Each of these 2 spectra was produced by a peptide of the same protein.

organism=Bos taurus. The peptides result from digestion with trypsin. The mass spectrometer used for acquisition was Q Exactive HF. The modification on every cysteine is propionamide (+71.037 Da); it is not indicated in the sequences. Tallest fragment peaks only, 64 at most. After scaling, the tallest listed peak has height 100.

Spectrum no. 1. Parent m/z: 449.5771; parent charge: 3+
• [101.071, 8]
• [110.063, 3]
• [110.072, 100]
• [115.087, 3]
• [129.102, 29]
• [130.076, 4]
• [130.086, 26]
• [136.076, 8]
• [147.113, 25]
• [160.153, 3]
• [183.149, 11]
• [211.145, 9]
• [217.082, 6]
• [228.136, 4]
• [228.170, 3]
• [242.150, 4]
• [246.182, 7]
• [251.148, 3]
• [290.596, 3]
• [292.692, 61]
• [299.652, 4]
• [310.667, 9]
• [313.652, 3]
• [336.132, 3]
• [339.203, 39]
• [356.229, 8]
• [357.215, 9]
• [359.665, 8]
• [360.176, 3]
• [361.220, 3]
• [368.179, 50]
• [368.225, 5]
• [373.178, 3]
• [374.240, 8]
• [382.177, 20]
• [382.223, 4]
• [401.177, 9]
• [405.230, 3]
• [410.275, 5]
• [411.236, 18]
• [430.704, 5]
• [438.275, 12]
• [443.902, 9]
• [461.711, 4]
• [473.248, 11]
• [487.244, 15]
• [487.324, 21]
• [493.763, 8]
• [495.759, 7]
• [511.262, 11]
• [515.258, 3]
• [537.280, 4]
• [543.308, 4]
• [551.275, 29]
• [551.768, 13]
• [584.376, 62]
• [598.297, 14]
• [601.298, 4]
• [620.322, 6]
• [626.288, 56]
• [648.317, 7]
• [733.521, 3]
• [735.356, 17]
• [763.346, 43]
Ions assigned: 110.072 = imm(H); 584.376 = y5; 292.692 = y5²⁺; 626.288 = b5; 763.346 = b6; 339.203 = internal PLQ; 129.102 = y1-H2O; 551.275 = b9²⁺; 130.086 = y1-NH3; 147.113 = y1; 487.324 = y4; 382.177 = b6²⁺; 411.236 = y10³⁺; 735.356 = a6; 487.244 = b8²⁺; 598.297 = a5; 511.262 = internal ERPQ; 183.149 = internal PL-CO; 357.215 = y3-NH3; 401.177 = b3; 443.902 = precursor-NH3³⁺; 211.145 = internal PL; 374.240 = y3; 356.229 = y3-H2O; 101.071 = imm(Q); 246.182 = y2; 217.082 = a2; 430.704 = b7²⁺; 228.136 = internal QV; 242.150 = internal LQ; 543.308 = y9-NH3²⁺; 373.178 = a3; 361.220 = y6²⁺; 228.170 = y2-H2O; 313.652 = b5²⁺
Putative peptide: DERPQHPLQVK
Assignment confidence: 99%

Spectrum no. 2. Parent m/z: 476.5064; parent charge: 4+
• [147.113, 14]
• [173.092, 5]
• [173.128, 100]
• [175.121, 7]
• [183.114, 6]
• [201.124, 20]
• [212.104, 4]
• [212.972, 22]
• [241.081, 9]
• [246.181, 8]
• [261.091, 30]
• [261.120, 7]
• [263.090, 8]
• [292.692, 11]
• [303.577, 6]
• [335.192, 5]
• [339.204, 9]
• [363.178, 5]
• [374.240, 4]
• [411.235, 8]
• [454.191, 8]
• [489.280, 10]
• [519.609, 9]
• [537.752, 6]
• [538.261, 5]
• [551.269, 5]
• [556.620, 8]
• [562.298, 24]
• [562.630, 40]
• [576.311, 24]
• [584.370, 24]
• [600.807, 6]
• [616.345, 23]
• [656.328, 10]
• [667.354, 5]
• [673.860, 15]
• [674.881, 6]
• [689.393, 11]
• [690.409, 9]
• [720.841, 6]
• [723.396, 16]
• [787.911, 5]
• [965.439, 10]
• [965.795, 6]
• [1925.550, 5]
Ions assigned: 173.128 = a2; 584.370 = y5; 616.345 = y10²⁺; 201.124 = b2; 723.396 = y12²⁺; 673.860 = y11²⁺; 147.113 = y1; 292.692 = y5²⁺; 339.204 = internal PLQ; 411.235 = y10³⁺; 246.181 = y2; 183.114 = b2-H2O; 363.178 = internal PQH; 787.911 = y13²⁺; 374.240 = y3
Putative peptide: SLQEVDERPQHPLQVK
Assignment confidence: 99%

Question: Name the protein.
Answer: Phosphatidylethanolamine-binding protein 1 (PEBP1, P13696).

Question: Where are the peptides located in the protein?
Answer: SLQEVDERPQHPLQVK (13-28), DERPQHPLQVK (18-28).

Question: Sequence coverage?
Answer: Covered residues: 16/187 (9%).